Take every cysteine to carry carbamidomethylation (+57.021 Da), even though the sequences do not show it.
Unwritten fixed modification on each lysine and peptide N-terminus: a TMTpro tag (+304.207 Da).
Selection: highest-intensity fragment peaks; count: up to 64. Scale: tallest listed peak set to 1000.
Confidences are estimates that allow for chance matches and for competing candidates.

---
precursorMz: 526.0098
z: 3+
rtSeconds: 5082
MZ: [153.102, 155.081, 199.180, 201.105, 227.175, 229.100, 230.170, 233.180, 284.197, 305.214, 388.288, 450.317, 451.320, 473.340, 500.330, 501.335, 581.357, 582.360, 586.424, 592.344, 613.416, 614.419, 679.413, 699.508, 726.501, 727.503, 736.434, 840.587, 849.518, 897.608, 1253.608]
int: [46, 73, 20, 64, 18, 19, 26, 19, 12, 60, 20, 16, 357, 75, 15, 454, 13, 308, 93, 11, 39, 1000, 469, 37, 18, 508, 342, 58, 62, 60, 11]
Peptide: PVIILGPMK [near certain]
Formula: C62[13C]14H132N12[15N]4O16S
Monoisotopic mass: 1575.0079 Da
Error: -0.2 ppm
Share of listed intensity explained: 95%
Backbone bonds with an ion: 7 of 8
Ions assigned: 155.081 is internal GP, 199.180 is internal II-CO, 201.105 is internal PM-CO, 227.175 is internal II, 229.100 is internal PM, 284.197 is internal ILG, 305.214 is intact tag, 451.320 is y1, 473.340 is a2, 501.335 is b2, 582.360 is y2, 586.424 is a3, 614.419 is b3, 679.413 is y3, 699.508 is a4, 727.503 is b4, 736.434 is y4, 840.587 is b5, 849.518 is y5, 897.608 is b6

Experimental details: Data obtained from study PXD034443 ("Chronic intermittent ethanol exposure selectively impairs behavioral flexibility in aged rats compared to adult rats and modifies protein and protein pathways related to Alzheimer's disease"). In terms of species, the sample is from Rattus norvegicus. Conditions of this sample: material: hippocampus; time: aged (70 weeks old at start); tmt mix: ethanol gavage and water gavage rats; fraction: 3. Cleavage enzyme: trypsin. Note that the instrument was Q Exactive HF.